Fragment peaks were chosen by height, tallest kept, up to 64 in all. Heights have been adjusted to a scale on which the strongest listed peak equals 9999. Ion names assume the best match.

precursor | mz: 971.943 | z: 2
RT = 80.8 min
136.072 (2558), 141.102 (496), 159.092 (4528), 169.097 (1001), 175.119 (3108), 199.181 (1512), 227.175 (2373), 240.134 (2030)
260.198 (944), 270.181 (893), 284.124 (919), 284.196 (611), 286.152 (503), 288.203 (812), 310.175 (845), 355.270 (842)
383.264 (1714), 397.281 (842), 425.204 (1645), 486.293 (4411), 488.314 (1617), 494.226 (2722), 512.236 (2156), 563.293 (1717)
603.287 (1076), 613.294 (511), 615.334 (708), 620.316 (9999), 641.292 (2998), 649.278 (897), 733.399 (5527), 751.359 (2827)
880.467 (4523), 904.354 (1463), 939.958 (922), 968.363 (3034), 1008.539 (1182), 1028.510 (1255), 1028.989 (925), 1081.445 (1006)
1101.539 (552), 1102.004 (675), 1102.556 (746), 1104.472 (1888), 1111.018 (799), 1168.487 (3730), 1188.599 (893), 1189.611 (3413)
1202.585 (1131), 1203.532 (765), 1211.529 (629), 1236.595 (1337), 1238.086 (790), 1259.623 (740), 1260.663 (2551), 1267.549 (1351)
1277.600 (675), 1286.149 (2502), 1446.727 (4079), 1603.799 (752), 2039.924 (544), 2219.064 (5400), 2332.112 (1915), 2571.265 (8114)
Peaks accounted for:
* 649.278 = y(6)+
* 968.363 = y(9)+ +GM(+15.99)D
* 1081.445 = y(10)+ +L
* 1168.487 = y(11)+ +S
* 1267.549 = y(12)+ +V
* 310.175 = b(3)-NH3+
* 425.204 = b(4)-NH3+
* 512.236 = b(5)-NH3+
Interpretation: QVVDSFVSLGM(+15.99)DEGDNSK
Estimated confidence: 0.90
Also possible: none close
PTMs: oxidation on M11
Explained intensity: 12%
Bonds covered: 5 of 17
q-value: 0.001
Source protein: Cullin-1 (SMACR_07196, A0A8S8ZRM1)
Location: 206-223

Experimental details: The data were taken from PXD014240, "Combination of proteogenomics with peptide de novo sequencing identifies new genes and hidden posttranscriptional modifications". The sample originates from Sordaria macrospora. Experimental condition: strain: R19027 (wild type); genotype: wild type; genome: PRJNA391581; material: mycelium; time: 7 days; medium: BMM liquid medium; method: trypsin digestion, pH 8. Peptides were generated by digestion with trypsin.